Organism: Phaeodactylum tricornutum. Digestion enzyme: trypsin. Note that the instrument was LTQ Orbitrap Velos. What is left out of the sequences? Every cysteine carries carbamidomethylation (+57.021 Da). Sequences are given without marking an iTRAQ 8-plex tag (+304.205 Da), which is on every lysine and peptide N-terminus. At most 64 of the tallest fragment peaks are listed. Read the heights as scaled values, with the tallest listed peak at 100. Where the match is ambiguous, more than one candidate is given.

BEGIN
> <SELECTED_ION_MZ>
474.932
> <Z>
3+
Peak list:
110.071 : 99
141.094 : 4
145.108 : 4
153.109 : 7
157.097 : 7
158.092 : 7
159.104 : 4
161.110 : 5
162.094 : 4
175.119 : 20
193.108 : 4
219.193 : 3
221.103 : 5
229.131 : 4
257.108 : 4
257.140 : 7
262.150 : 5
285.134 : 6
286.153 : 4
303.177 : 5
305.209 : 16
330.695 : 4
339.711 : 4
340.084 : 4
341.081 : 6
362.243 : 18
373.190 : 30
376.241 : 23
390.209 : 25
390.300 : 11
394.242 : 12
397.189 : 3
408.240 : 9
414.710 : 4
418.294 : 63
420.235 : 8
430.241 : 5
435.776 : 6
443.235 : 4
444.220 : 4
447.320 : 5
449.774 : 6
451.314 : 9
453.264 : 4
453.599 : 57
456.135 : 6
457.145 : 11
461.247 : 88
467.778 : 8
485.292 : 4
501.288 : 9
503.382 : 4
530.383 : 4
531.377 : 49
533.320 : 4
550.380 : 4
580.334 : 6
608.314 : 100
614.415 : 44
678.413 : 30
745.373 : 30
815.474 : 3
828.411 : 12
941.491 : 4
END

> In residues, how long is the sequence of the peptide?
It contains 10 residues.

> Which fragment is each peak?
y_1 175.119, y_3 303.177, y_4 390.209, y_5 461.247, y_6 608.314, y_7 745.373, y_7++ 373.190, b_1 418.294, b_2 531.377, b_3 678.413, b_4 815.474, b_4++ 408.240, y_1-NH3 158.092, y_2-NH3 229.131, y_3-NH3 286.153, y_5-H2O 443.235, y_5-NH3 444.220, y_8-CH4SO 828.411, y_9-CH4SO 941.491, b_3-CH4SO 614.415, a_1 390.300, a_2 503.382, precursor-CH4SO+++ 453.599, internal HF-CO 257.140, internal HF 285.134, imm. H 110.071

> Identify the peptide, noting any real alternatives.
LLM[Oxidation]HFASGAR - near certain

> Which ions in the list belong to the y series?
y1, y3, y4, y5, y6 and y7.